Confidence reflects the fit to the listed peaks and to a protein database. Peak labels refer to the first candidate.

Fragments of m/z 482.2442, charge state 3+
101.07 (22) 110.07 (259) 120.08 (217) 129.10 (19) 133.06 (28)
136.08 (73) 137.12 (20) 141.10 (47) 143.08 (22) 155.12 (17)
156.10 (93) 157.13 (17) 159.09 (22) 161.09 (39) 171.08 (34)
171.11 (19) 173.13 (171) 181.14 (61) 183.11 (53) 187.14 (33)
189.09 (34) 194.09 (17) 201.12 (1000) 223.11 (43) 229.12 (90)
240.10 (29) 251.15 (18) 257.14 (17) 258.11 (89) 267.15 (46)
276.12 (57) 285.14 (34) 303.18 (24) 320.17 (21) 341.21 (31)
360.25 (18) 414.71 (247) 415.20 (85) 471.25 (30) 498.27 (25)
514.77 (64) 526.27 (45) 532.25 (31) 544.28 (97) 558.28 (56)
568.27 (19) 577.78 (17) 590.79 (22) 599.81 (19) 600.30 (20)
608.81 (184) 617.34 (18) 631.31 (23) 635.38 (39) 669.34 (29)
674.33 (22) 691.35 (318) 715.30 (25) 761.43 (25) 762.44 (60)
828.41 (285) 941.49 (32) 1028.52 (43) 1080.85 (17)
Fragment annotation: 110.07 (imm(H)) | 120.08 (imm(F)) | 136.08 (imm(Y)) | 161.09 (TS-CO internal) | 171.08 (TS-H2O internal) | 181.14 (y(1)) | 189.09 (TS internal) | 201.12 (a(2)) | 229.12 (b(2)) | 251.15 (IH internal) | 257.14 (HF-CO internal) | 258.11 (TSS-H2O internal) | 276.12 (TSS internal) | 285.14 (HF internal) | 414.71 (y(6) 2+) | 471.25 (y(7) 2+) | 514.77 (y(8) 2+) | 526.27 (y(4)-H2O) | 544.28 (y(4)) | 558.28 (y(9) 2+) | 599.81 (y(10)-H2O 2+) | 600.30 (y(10)-NH3 2+) | 608.81 (y(10) 2+) | 674.33 (y(5)-NH3) | 691.35 (y(5)) | 828.41 (y(6)) | 941.49 (y(7)) | 1028.52 (y(8))
Best hit: DITSSIHFEAYR(+6.02) (99%)
PTMs: a heavy SILAC label on R12 | Elemental formula: C58[13C]6H95N17O21 | Calculated mass: 1443.7090 Da | Precursor mass error: +1.2 ppm | Explained intensity: 74% | Bond coverage: 8 of 11 | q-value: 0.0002 | From protein: Septin-9 (SEPTIN9, Q9UHD8) | Location: 550-561 | Protein's organism: Homo sapiens | Residues whose order the peaks leave open: D1-I2, E9-Y11

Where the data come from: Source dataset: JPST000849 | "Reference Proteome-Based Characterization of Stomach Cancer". organism=Homo sapiens. Recorded for this sample: strain: SNU-1; material: cells; health: stomach cancer; fraction: fraction 7. Peptides were generated by digestion with trypsin. Setup: Q Exactive, HCD.